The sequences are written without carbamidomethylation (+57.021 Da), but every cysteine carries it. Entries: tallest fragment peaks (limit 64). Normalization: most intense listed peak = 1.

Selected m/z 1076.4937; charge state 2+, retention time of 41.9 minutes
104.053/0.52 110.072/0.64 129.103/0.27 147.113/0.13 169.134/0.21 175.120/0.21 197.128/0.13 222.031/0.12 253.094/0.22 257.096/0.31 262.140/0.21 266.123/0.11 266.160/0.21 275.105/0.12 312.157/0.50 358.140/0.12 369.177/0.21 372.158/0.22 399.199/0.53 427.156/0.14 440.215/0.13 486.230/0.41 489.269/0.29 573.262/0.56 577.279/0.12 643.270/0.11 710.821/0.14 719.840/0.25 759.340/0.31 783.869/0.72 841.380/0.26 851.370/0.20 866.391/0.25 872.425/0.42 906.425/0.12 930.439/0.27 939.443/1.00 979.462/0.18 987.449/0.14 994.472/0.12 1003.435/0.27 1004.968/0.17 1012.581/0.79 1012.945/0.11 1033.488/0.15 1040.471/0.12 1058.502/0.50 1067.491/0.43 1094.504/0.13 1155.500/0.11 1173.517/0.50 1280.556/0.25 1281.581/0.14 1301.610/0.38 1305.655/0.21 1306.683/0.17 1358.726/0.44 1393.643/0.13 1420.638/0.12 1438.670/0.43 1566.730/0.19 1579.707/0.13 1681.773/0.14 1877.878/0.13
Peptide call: (+43.01)-TMPVNGAHKDADLWSSHDK (near certain)
PTMs: carbamylation on the N-terminus
Elemental formula: C91H138N28O31S
Theoretical neutral mass: 2150.9804 Da
Mass error: -3.5 ppm
Bonds covered: 13 of 18
Source protein: Serine hydroxymethyltransferase, cytosolic (SHMT1, P34896)
Location: 2-20
Observed mass: 2150.973 Da
Explained peaks: 104.053 = Imm-M; 110.072 = Imm-H; 129.103 = y1-H2O; 147.113 = y1; 169.134 = int. PV-CO; 197.128 = int. PV; 253.094 = int. HD; 262.140 = y2; 266.123 = int. GAH; 266.160 = int. HK; 399.199 = y3; 427.156 = int. SSHD; 486.230 = y4; 573.262 = y5; 719.840 = y12^2+; 759.340 = y6; 783.869 = y14^2+; 851.370 = b8; 872.425 = y7; 930.439 = y17-NH3^2+; 979.462 = b9; 987.449 = y8; 1003.435 = b18^2+; 1040.471 = y9-H2O; 1058.502 = y9; 1067.491 = parent-H2O^2+; 1094.504 = b10; 1155.500 = y10-H2O; 1173.517 = y10; 1280.556 = b12; 1301.610 = y11; 1393.643 = b13; 1420.638 = y12-H2O; 1438.670 = y12; 1566.730 = y14; 1579.707 = b14

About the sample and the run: The sample analysed here came from Homo sapiens. The digestion used trypsin. The technique used to fragment the peptides was HCD.